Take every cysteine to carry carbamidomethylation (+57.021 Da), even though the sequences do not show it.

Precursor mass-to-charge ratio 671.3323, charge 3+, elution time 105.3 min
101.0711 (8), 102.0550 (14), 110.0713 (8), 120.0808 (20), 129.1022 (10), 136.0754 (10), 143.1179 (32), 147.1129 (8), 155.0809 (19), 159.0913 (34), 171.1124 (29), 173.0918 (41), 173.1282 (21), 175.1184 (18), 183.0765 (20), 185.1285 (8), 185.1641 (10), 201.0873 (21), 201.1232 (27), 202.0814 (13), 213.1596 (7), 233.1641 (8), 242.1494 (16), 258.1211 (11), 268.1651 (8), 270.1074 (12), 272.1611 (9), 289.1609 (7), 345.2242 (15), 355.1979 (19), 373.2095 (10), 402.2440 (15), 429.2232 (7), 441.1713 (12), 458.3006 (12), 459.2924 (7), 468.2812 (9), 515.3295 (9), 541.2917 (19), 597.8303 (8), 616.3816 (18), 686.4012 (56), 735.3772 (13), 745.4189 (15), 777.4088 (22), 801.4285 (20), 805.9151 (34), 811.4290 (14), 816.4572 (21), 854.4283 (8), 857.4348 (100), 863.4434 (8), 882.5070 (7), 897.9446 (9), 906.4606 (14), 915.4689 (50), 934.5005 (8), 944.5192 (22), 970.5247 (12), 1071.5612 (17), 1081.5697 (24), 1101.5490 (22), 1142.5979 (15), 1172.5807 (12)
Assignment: EASNGPDFIHQAETILNR
Assignment confidence: 99%
Mods: none | Molecular formula: C86H134N26O30 | Monoisotopic mass: 2010.9759 Da | Precursor error: -0.4 ppm | Bonds covered: 13 of 17 | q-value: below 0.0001 | Order not shown by the fragments: E1-A2, S3-N4, P6-F8
Fragment ions: y1 +R at 175.12, y2 +N at 289.16, y3 +L at 402.24, y4 +I at 515.33, y5 +T at 616.38, y6 +E at 745.42, y6^2+ at 373.21, y7 +A at 816.46, y8 +Q at 944.52, y9 +H at 1081.57, y9^2+ at 541.29, y10^2+ +I at 597.83, y13^2+ +PDF at 777.41, y14^2+ +G at 805.92, y16^2+ +SN at 906.46, b2 +EA at 201.09, y15-17^2+ at 854.43, y16-17^2+ at 897.94, b2-18 at 183.08, b3-18 at 270.11, b5-18 at 441.17, a1 at 102.06, a2 at 173.09, Imm-Q at 101.07, Imm-H at 110.07, Imm-F at 120.08
Probable co-eluting peptide: GIAWNDPMIGIR, 2+, precursor 671.85. Ions: b2 at 171.11, b3 at 242.15, y3 at 345.22, y6 at 686.40, y7 at 801.43, y8 at 915.47, y9 at 1101.55, y10 at 1172.58

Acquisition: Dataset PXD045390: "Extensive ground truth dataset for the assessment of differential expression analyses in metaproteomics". Proteolysis was carried out with trypsin. Spectra from Orbitrap Exploris 480, fragmentation method HCD.